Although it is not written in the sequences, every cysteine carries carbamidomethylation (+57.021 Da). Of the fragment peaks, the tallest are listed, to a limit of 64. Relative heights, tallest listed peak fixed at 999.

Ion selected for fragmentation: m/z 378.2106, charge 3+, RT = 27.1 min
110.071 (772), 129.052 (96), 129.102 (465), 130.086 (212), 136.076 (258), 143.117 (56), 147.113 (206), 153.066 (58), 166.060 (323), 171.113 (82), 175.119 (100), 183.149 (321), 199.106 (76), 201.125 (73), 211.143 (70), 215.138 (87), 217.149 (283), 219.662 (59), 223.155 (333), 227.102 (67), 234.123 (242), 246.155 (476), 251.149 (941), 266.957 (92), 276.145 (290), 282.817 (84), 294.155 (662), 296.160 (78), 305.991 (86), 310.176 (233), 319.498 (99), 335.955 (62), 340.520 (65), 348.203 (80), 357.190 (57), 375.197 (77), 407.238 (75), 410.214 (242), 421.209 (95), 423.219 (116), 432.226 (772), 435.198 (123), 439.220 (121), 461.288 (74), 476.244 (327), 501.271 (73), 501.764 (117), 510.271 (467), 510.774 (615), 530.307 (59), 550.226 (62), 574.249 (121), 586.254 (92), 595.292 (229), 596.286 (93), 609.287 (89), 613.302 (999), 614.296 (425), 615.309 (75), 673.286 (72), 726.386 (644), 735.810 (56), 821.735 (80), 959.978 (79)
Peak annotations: [(110.071, "imm. H"), (143.117, "a2"), (171.113, "b2"), (175.119, "y1"), (246.155, "y2"), (294.155, "int(GVH)"), (357.190, "y3-H2O"), (375.197, "y3"), (407.238, "b4"), (423.219, "y7-H2O++"), (432.226, "y7++"), (476.244, "y4"), (501.271, "y9-H2O++"), (510.271, "y9++"), (595.292, "y5-H2O"), (613.302, "y5"), (726.386, "y6")]
Candidates:
1. LGVHLHTEAR - very strong
Modifications: none
Molecular formula: C49H81N17O14
Protein: Tumor necrosis factor ligand superfamily member 9 (TNFSF9, P41273)
Measured neutral mass: 1131.610 Da
Order taken from the database: none

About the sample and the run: Origin (species): Homo sapiens. Peptides were produced with trypsin as the protease. Which fragmentation method? HCD.